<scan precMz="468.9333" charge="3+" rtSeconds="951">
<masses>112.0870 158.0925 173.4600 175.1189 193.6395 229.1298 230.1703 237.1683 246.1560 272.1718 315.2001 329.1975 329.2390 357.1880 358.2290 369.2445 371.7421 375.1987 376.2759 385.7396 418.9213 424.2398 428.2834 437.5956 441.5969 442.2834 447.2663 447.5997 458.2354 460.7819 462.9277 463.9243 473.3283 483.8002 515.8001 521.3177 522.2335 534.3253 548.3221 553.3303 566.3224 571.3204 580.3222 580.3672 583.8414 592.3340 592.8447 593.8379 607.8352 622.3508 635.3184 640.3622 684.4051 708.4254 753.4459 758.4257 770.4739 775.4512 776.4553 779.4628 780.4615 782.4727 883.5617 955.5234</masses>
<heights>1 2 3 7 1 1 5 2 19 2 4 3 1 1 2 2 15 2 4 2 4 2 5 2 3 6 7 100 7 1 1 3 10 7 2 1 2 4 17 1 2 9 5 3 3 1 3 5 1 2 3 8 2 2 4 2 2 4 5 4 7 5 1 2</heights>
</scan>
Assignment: [TMT6plex]-RPSSILM[Oxidation]EAR (99%)
Chemical formula: C56[13C]4H106N17[15N]O18S
Mass error: +1.6 ppm
Bond coverage: 7 of 9
Neutral mass: 1403.778 Da
Specificity: one end was not made by the enzyme
Ion assignments:
447.5997 → precursor-CH4SO(3+)
246.1560 → y2
571.3204 → b8-H2O(2+)
640.3622 → b4-NH3
458.2354 → y4-CH4SO
175.1189 → y1
442.2834 → b6(2+)
230.1703 → cleaved tag
580.3222 → b8(2+)
753.4459 → b5-NH3
329.1975 → b4(2+)
635.3184 → y5
515.8001 → b7(2+)
385.7396 → b5(2+)
158.0925 → y1-NH3
375.1987 → y3
684.4051 → y6-CH4SO
522.2335 → y4
955.5234 → y9-CH4SO
770.4739 → b5
462.9277 → precursor-H2O(3+)
357.1880 → y3-H2O
193.6395 → b1(2+)
229.1298 → y2-NH3
553.3303 → b3-NH3
883.5617 → b6
112.0870 → imm R-NH3

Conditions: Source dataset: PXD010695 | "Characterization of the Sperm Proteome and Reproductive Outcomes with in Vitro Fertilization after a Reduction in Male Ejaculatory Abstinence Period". organism=Homo sapiens. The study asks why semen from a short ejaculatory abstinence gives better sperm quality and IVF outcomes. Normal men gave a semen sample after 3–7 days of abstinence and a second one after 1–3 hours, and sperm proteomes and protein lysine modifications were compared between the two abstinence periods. Experimental condition: material: sperm from semen; clinical group: normal. The digest was prepared with trypsin. Peptides were fragmented with HCD and the spectra were recorded on Orbitrap Fusion.